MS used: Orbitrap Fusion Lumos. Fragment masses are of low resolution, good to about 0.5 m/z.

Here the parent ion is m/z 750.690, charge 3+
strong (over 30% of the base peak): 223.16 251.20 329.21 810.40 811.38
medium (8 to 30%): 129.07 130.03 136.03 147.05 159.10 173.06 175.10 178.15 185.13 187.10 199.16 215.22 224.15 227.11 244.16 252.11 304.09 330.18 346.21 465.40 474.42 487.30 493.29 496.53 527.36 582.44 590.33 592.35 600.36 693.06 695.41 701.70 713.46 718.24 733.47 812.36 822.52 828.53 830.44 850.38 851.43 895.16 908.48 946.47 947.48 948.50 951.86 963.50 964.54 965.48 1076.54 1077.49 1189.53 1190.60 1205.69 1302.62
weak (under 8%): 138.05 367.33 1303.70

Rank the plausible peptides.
{"HILEGGSGVIIEHPGEES(ph)PGR": 0.99}

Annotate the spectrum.
175.10,y1
329.21,y3
908.48,y8
251.20,b2
493.29,b4
850.38,b9
963.50,b10
1076.54,b11
1205.69,b12
215.22,y2-NH3
527.36,y5-H3PO4
713.46,y7-H3PO4
810.40,y8-H3PO4
947.48,y9-H3PO4
1189.53,y11-H3PO4
1302.62,y12-H3PO4
830.44,y17-H3PO4^2
895.16,y18-H3PO4^2
346.21,b3-H2O
733.47,b8-H2O
367.33,b8-H2O^2
223.16,a2
822.52,y15^2 or a9
718.24,prec-H3PO4^3
851.43,b9 iso1
948.50,y9-H3PO4 iso1
964.54,b10 iso1
1077.49,b11 iso1
1190.60,y11-H3PO4 iso1
1303.70,y12-H3PO4 iso1

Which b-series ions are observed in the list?
b2, b4, b9, b10, b11 and b12.

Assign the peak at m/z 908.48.
You are looking at y8 at m/z 908.48, which corresponds to the last 8 residues (PGEESPGR), charge 1+.

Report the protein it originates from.
Protein FAM171B (Fam171b, Q14CH0), residues 760 to 780.

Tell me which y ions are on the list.
y1, y3 and y8.